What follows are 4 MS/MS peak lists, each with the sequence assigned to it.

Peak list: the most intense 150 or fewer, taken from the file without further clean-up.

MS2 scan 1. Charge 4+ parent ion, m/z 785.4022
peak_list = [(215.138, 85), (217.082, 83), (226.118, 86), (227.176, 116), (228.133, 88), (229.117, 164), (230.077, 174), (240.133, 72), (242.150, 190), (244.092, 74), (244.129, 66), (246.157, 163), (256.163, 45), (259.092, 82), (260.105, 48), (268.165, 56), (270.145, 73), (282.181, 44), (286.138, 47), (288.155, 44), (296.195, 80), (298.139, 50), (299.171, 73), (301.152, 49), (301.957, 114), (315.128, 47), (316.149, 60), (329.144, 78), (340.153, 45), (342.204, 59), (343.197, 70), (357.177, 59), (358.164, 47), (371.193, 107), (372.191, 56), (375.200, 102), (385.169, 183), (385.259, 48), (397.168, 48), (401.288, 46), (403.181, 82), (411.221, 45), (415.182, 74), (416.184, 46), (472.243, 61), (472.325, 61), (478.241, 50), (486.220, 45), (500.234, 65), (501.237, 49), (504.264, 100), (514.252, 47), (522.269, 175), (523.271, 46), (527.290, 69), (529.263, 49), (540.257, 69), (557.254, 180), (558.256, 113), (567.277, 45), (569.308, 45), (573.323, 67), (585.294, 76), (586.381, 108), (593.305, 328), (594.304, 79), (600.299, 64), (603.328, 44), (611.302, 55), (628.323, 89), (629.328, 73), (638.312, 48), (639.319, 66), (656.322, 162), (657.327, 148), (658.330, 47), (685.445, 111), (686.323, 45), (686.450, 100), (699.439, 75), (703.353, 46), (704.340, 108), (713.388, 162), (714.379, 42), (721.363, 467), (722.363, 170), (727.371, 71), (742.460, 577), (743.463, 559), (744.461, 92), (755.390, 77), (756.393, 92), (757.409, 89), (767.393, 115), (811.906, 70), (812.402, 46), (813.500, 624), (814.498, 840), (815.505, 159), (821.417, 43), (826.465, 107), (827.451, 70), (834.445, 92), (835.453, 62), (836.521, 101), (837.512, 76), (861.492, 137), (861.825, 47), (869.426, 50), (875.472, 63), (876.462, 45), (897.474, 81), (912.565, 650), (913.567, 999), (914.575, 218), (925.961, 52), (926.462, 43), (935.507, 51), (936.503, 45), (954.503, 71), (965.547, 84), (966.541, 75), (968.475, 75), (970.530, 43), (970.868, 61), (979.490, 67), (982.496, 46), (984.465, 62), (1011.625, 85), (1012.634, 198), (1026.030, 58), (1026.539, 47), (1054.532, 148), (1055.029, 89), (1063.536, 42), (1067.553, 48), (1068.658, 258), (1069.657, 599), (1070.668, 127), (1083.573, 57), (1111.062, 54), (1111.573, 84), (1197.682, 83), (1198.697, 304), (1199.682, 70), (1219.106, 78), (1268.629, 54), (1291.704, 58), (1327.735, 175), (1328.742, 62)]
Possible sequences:
* SDISISVSELGSLLDHSGPHKEAEQYIAR (highly likely)
Chemical formula: C135H216N38O48
Matched intensity: 10%
Ions assigned: 246.157 [y_2], 288.155 [a_3], 298.139 [b_3-18], 316.149 [b_3], 385.169 [b_4-18], 403.181 [b_4], 585.294 [b_6-18], 703.353 [y_19^3+], 811.906 [y_14^2+], 812.402 [y_14^2+ 13C], 869.426 [y_15^2+], 925.961 [y_16^2+], 926.462 [y_16^2+ 13C], 979.490 [y_8], 982.496 [y_17^2+], 1026.030 [y_18^2+], 1026.539 [y_18^2+ 13C], 1054.532 [y_19^2+], 1055.029 [y_19^2+ 13C], 1111.062 [y_20^2+], 1111.573 [y_20^2+ 13C], 1219.106 [y_22^2+], 1268.629 [y_23^2+]

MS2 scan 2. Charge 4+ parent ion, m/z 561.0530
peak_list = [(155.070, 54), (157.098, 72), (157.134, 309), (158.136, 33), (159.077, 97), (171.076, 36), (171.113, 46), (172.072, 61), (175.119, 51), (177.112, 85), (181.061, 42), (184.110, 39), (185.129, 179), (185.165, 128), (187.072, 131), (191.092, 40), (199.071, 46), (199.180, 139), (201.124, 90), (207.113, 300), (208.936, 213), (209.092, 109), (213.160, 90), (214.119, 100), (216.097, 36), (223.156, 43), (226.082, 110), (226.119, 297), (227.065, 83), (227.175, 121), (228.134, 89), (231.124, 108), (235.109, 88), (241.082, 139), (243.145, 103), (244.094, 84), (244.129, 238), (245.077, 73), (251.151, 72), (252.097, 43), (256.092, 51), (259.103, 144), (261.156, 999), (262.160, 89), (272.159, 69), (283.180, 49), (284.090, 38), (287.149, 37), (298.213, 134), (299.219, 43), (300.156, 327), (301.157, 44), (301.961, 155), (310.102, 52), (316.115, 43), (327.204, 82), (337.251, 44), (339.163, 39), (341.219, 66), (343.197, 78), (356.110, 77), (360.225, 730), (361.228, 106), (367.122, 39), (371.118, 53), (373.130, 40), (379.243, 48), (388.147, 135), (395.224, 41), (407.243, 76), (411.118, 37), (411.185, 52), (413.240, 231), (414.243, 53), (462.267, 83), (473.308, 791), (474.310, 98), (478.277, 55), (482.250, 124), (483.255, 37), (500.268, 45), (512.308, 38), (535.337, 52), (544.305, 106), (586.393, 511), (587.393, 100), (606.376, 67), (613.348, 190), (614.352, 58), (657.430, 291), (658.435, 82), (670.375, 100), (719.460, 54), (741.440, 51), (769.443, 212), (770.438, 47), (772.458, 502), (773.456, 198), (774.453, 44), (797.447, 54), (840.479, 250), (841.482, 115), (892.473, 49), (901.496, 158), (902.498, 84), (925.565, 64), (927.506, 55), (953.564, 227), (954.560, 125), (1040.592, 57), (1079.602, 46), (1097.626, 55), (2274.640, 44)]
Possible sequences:
* AYKHIGVAISGNEEDALLVNK (almost certain)
Chemical formula: C99H161N27O32
Matched intensity: 79%
Ions assigned: 157.098 [int(GV)], 157.134 [int(AI-28)], 158.136 [int(AI-28) 13C], 159.077 [int(DA-28)], 171.113 [int(IG)], 172.072 [int(GN)], 185.129 [int(AI)], 185.165 [int(LV-28)], 187.072 [int(DA)], 199.180 [int(LL-28)], 201.124 [int(IS)], 207.113 [a_2], 213.160 [int(LV)], 214.119 [int(VN)], 216.097 [int(NE-28)], 223.156 [int(HI-28)], 226.082 [int(NE-18)], 227.065 [int(ED-18)], 227.175 [int(LL)], 228.134 [int(GVA)], 235.109 [b_2], 243.145 [y_2-18], 244.094 [int(NE)], 244.129 [y_2-17], 245.077 [int(ED)], 251.151 [int(HI)], 259.103 [int(SGN)], 261.156 [y_2], 262.160 [y_2 13C], 298.213 [int(ALL)], 299.219 [int(ALL) 13C], 300.156 [int(DAL)], 301.157 [int(DAL) 13C], 316.115 [int(EDA)], 327.204 [int(LVN)], 341.219 [int(IGVA)], 343.197 [y_3-17], 360.225 [y_3], 361.228 [y_3 13C], 379.243 [int(KHI)], 388.147 [int(SGNE)], 407.243 [int(HIGV)], 413.240 [int(DALL)], 414.243 [int(DALL) 13C], 473.308 [y_4], 474.310 [y_4 13C], 482.250 [b_4-18], 483.255 [b_4-18 13C], 500.268 [b_4], 586.393 [y_5], 587.393 [y_5 13C], 613.348 [b_5], 614.352 [b_5 13C], 657.430 [y_6], 658.435 [y_6 13C], 670.375 [b_6], 741.440 [a_7], 769.443 [b_7], 772.458 [y_7], 773.456 [y_7 13C], 774.453 [y_7 13C2], 840.479 [b_8], 841.482 [b_8 13C], 901.496 [y_8], 902.498 [y_8 13C], 925.565 [a_9], 953.564 [b_9], 954.560 [b_9 13C], 1040.592 [b_10], 1079.602 [b_11-18], 1097.626 [b_11]

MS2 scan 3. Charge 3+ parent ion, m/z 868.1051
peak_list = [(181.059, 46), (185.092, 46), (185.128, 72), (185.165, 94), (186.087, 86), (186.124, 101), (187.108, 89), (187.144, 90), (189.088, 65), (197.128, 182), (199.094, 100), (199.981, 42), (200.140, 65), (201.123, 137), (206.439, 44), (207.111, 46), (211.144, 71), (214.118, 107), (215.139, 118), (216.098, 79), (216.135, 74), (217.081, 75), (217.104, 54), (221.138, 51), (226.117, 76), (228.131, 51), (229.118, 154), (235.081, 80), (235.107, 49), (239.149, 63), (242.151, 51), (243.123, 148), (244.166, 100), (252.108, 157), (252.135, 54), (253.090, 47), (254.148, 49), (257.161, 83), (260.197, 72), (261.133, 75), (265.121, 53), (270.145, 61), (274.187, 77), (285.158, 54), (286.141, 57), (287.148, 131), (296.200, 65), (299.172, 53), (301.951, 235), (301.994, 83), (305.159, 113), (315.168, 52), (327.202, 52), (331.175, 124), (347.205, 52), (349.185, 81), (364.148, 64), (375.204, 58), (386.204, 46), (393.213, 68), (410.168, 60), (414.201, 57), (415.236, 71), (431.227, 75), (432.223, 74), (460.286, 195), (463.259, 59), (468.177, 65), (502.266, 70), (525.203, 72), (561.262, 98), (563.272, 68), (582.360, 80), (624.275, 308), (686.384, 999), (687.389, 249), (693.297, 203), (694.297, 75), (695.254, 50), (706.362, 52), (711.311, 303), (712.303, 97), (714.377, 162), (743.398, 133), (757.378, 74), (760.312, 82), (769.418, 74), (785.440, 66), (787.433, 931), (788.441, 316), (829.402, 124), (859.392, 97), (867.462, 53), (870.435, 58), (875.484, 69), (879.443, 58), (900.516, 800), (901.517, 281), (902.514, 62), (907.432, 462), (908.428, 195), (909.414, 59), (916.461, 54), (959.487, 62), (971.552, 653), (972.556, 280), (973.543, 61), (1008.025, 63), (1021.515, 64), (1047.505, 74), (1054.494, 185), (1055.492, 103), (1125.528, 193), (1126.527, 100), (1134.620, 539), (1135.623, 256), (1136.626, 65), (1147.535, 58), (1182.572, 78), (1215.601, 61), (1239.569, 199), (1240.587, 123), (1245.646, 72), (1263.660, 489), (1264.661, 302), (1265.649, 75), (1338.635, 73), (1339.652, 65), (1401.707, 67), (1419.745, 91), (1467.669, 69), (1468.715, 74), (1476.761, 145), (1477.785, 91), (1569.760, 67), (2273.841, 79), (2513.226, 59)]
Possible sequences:
* NHDTGVSPVFAGGVEYAITPEIATR selected as M+1 (highly likely)
Chemical formula: C115H177N31O38
Matched intensity: 66%
Ions assigned: 185.092 [int(SP)], 185.128 [int(AI)], 186.087 [int(AGG)], 187.108 [int(VS)], 187.144 [int(IT-28)], 189.088 [int(DT-28)], 197.128 [int(PV)], 201.123 [int(VE-28)], 207.111 [int(YA-28)], 214.118 [int(GGV)], 215.139 [int(IT)], 217.081 [int(DT)], 229.118 [int(VE)], 235.081 [b_2-17], 235.107 [int(YA)], 252.108 [b_2], 285.158 [int(AGGV)], 286.141 [int(GVE)], 347.205 [y_3], 364.148 [int(EYA)], 375.204 [int(VFAG)], 415.236 [int(PVFA)], 431.227 [int(SPVF)], 460.286 [y_4], 468.177 [b_4], 525.203 [b_5], 563.272 [b_11^2+], 624.275 [b_6], 686.384 [y_6], 687.389 [y_6 13C], 693.297 [b_7-18], 694.297 [b_7-18 13C], 711.311 [b_7], 769.418 [y_7-18], 787.433 [y_7], 788.441 [y_7 13C], 900.516 [y_8], 901.517 [y_8 13C], 902.514 [y_8 13C2], 907.432 [b_9], 908.428 [b_9 13C], 971.552 [y_9], 972.556 [y_9 13C], 1054.494 [b_10], 1055.492 [b_10 13C], 1125.528 [b_11], 1126.527 [b_11 13C], 1134.620 [y_10], 1135.623 [y_10 13C], 1136.626 [y_10 13C2], 1182.572 [b_12], 1239.569 [b_13], 1245.646 [y_11-18], 1263.660 [y_11], 1264.661 [y_11 13C], 1338.635 [b_14], 1419.745 [y_13], 1467.669 [b_15], 1476.761 [y_14]

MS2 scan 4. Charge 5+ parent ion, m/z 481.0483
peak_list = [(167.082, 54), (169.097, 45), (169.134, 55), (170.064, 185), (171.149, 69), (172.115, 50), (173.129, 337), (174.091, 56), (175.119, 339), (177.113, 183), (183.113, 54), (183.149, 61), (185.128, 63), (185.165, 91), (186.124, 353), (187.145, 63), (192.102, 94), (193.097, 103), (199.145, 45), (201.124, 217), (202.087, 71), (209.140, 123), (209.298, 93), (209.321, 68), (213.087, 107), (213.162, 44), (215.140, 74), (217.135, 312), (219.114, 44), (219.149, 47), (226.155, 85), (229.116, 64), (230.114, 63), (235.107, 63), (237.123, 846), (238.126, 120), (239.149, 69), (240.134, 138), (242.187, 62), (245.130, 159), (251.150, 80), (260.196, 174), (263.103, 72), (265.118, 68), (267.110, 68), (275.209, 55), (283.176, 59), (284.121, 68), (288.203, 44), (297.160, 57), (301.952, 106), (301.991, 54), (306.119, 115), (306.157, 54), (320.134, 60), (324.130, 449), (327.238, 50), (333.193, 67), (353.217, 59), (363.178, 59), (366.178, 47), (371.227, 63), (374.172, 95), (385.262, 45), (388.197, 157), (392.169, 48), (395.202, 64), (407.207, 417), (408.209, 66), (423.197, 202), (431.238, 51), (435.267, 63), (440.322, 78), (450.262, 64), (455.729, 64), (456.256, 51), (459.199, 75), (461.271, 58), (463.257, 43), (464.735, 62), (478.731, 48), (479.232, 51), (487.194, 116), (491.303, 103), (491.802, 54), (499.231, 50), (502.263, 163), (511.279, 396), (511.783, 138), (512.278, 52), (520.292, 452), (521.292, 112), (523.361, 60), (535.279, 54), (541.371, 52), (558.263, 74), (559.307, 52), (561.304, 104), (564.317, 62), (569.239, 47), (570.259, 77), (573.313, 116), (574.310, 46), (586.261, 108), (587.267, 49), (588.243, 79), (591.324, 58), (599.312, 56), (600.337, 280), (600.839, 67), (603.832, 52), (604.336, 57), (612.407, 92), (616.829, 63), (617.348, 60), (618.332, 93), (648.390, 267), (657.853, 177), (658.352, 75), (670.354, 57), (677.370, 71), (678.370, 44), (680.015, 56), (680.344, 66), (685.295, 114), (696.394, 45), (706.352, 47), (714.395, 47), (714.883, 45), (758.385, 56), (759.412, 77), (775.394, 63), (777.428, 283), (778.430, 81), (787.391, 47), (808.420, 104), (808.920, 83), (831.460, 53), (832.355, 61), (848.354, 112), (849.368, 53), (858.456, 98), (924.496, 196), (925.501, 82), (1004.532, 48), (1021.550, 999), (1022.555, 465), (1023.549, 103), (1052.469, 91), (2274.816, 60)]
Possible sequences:
* VTYGEHVFDFGKPFEKLTMR (almost certain)
Chemical formula: C112H165N27O30S
Matched intensity: 42%
Ions assigned: 173.129 [a_2], 175.119 [y_1], 183.113 [b_2-18], 201.124 [b_2], 283.176 [int(GKP)], 306.119 [int(GEH-18)], 306.157 [y_2], 324.130 [int(GEH)], 333.193 [int(FGK)], 353.217 [int(EKL-18)], 366.178 [int(EHV)], 371.227 [int(EKL)], 374.172 [int(PFE)], 407.207 [y_3], 408.209 [y_3 13C], 423.197 [int(GEHV)], 487.194 [int(YGEH)], 499.231 [int(HVFD)], 502.263 [int(KPFE)], 511.279 [y_8^2+], 511.783 [y_8^2+ 13C], 520.292 [y_4], 521.292 [y_4 13C], 603.832 [y_10^2+], 604.336 [y_10^2+ 13C], 648.390 [y_5], 677.370 [y_11^2+], 680.015 [y_17^3+], 680.344 [y_17^3+ 13C], 759.412 [y_6-18], 777.428 [y_6], 778.430 [y_6 13C], 808.420 [y_13^2+], 808.920 [y_13^2+ 13C], 924.496 [y_7], 925.501 [y_7 13C], 1004.532 [y_8-17], 1021.550 [y_8], 1022.555 [y_8 13C]

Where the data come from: Sample conditions: organism: microbial community (aerobic granular sludge); extract: cation exchange resin layer extraction, protein. Enzyme used for proteolysis: trypsin. The peptides were measured on Q Exactive HF.